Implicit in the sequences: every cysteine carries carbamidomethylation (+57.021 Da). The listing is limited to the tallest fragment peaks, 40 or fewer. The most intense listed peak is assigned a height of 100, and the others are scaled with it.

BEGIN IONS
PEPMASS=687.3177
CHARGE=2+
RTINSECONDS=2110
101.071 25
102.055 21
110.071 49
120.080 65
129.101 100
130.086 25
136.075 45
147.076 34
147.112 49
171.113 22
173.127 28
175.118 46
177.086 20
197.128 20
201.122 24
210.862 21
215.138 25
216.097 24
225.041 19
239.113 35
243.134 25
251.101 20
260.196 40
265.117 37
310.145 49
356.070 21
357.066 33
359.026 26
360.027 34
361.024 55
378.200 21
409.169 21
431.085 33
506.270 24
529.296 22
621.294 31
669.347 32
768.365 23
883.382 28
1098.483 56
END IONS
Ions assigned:
120.080	imm(F)
1098.483	b10
310.145	b3
110.071	imm(H)
239.113	b2
621.294	b6
883.382	b8
506.270	b5
768.365	b7
177.086	y2
Top hit: THAPVDFDTNVAS
Confidence: high
Chemical formula: C59H88N16O22 | Explained intensity: 29% | Bonds covered: 8 of 12 | Stretches of unproven order: T1-H2, P4-V5, T9-N10, A12-S13

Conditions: Proteins were proteolysed with trypsin. Spectrometer: Q Exactive HF-X.